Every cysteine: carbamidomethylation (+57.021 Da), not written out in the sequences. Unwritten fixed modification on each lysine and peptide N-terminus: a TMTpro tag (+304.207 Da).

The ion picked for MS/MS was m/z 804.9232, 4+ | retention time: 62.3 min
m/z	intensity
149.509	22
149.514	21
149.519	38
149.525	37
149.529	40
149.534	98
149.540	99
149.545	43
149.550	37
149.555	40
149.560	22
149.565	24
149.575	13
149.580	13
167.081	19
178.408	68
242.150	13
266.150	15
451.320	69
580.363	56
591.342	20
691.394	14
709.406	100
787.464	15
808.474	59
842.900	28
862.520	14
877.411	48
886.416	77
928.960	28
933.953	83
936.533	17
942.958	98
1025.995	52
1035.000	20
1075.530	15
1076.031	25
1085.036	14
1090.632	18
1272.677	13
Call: GAASPVLQEDHCDSLPSVLQVEEK
Conf.: 99%
PTMs: only the fixed ones; Chemical formula: C126[13C]14H228N32[15N]4O47S; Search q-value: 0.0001; Residues whose order the peaks leave open: G1-S4, P5-V6, L7-D10, H11-D13, P16-S17, V18-L19
Explained peaks:
149.509	22	unknown
149.514	21	unknown
149.519	38	unknown
149.525	37	unknown
149.529	40	unknown
149.534	98	unknown
149.540	99	unknown
149.545	43	unknown
149.550	37	unknown
149.555	40	unknown
149.560	22	unknown
149.565	24	unknown
149.575	13	unknown
149.580	13	unknown
167.081	19	unknown
178.408	68	unknown
242.150	13	LQ internal
266.150	15	unknown
451.320	69	y1
580.363	56	y2
591.342	20	b4
691.394	14	y3-H2O
709.406	100	y3
787.464	15	b6
808.474	59	y4
842.900	28	b13++
862.520	14	unknown
877.411	48	b14-H2O++
886.416	77	b14++
928.960	28	unknown
933.953	83	b15-H2O++
936.533	17	y5
942.958	98	b15++
1025.995	52	b17-H2O++
1035.000	20	b17++
1075.530	15	b18-H2O++
1076.031	25	b18-NH3++
1085.036	14	unknown
1090.632	18	unknown
1272.677	13	b10

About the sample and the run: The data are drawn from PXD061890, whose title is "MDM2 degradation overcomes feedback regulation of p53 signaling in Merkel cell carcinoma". Species: Homo sapiens. Digest: trypsin. Acquisition details: instrument Orbitrap Fusion Lumos, fragmentation HCD.